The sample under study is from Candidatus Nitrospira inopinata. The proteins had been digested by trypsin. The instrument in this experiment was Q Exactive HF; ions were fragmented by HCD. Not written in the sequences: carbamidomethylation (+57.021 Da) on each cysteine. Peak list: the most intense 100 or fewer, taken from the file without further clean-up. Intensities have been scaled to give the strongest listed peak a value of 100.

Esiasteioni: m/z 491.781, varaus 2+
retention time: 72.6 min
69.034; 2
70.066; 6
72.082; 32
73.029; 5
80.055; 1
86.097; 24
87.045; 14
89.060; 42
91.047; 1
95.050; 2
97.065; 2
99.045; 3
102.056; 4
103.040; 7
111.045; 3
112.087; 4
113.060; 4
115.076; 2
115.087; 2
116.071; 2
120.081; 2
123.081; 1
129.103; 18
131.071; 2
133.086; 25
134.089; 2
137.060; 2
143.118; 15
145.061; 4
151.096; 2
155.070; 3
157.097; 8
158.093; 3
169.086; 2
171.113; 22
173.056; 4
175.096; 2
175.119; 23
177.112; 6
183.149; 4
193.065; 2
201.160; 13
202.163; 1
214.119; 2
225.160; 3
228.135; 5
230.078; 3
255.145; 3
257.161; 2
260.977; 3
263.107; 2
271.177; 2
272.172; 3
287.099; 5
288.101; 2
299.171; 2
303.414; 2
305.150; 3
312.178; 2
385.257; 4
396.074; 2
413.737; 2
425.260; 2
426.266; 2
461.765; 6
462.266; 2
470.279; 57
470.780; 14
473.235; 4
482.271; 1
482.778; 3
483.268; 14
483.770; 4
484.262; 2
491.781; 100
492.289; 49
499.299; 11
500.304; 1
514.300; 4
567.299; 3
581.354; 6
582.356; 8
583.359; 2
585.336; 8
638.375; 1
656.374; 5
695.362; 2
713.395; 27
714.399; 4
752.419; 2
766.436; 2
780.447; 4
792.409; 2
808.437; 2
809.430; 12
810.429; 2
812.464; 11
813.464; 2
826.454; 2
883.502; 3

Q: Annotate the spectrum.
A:
175.119 → y1
499.299 → y4
826.454 → y7
413.737 → y7^2
157.097 → b1
214.119 → b2
484.262 → b4
695.362 → b6
808.437 → b7
158.093 → y1-NH3
271.177 → y2-NH3
482.271 → y4-NH3
638.375 → y5-NH3
752.419 → y6-NH3
809.430 → y7-NH3
129.103 → a1
780.447 → a7
482.778 → parent-H2O^2
483.268 → parent-NH3^2
491.781 → parent^2
70.066 → immonium P
86.097 → immonium L/I
112.087 → immonium R-NH3
483.770 → parent-NH3^2 isotope
500.304 → y4 isotope
810.429 → y7-NH3 isotope

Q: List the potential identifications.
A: [Carbamyl]-IGNRPNLR (very likely, 85%)